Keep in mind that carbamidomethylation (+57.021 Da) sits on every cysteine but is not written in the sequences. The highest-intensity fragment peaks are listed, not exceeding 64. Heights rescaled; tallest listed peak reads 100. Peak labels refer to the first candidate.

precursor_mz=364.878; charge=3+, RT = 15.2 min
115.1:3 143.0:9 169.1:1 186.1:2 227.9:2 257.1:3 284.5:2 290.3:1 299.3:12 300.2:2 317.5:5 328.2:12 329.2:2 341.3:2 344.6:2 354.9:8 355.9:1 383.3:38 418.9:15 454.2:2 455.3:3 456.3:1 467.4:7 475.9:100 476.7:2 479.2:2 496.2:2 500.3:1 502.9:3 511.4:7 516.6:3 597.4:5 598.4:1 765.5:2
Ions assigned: 597.4 = y6, 299.3 = y6^2, 765.5 = y8, 383.3 = y8^2, 418.9 = y9^2, 475.9 = y10^2, 511.4 = y11^2, 143.0 = b2, 257.1 = b3, 328.2 = b4, 496.2 = b6, 115.1 = a2, 598.4 = y6 M+1
Possible peptides: {"AANAPAPGAKPK": "firm, 99%"}
PTMs: none | Calculated mass: 1091.6087 Da | Backbone bonds with an ion: 5 of 11 | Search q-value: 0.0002 | Organism: Mycobacterium tuberculosis | Measured neutral mass: 1091.612 Da | Order not shown by the fragments: P5-A6, P7-K12

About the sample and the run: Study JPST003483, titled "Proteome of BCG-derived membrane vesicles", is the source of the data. Sample origin: Mycobacterium tuberculosis variant bovis BCG. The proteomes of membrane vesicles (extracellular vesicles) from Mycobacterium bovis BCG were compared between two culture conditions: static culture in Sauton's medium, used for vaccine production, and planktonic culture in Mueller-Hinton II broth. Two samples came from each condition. Conditions of this sample: strain: BCG; material: membrane vesicles; extract: SDS-PAGE in-gel tryptic digest. Cleavage enzyme: trypsin. MS instrument: LTQ Orbitrap Velos Pro. Fragment m/z values are accurate only to about 0.5.